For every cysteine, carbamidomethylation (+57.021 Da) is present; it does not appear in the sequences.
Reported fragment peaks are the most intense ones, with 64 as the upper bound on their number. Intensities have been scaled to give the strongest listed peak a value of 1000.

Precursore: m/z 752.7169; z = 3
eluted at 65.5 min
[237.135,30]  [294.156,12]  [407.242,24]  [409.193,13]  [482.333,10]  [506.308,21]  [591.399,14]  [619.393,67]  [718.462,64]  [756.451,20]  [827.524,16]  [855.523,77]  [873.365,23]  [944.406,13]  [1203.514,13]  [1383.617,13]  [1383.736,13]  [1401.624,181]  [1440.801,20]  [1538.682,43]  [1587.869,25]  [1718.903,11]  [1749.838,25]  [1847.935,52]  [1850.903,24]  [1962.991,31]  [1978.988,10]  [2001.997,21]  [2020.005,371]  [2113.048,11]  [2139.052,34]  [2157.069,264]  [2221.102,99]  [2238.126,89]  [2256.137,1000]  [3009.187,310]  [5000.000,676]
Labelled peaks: y3 +MMK (409.193), y7 (873.365), y8 +A (944.406), y11 +GTT (1203.514), y13 +PT (1401.624), y14 +H (1538.682), y18 (1962.991), y19 +G (2020.005), y20 +H (2157.069), b2 +VH (237.135), b3 +G (294.156), b4 +L (407.242), b5 +V (506.308), b6 +L (619.393), b7 +V (718.462), b8 +H (855.523), b15 (1440.801), b16 +F (1587.869), b17 +M (1718.903), b18 +E (1847.935), b19 +M (1978.988), y13-H2O (1383.617), y19-H2O (2001.997), y20-H2O (2139.052), a6 (591.399), a8 (827.524), p (2256.137)
First choice: VHGLVLVHPTGTTAGFMEMMK
Confidence in the match: 99%
Elemental formula: C100H162N26O27S3; Calculated mass: 2255.1265 Da; Mass error: +1.1 ppm; Residues whose order the peaks leave open: P9-T10, G11-T13, M20-K21

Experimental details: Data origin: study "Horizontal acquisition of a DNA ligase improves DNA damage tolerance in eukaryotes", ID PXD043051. The sample material stems from Adineta vaga. Experimental condition: material: whole animal soluble protein extract. Proteins were digested with trypsin. Data were collected on timsTOF Pro.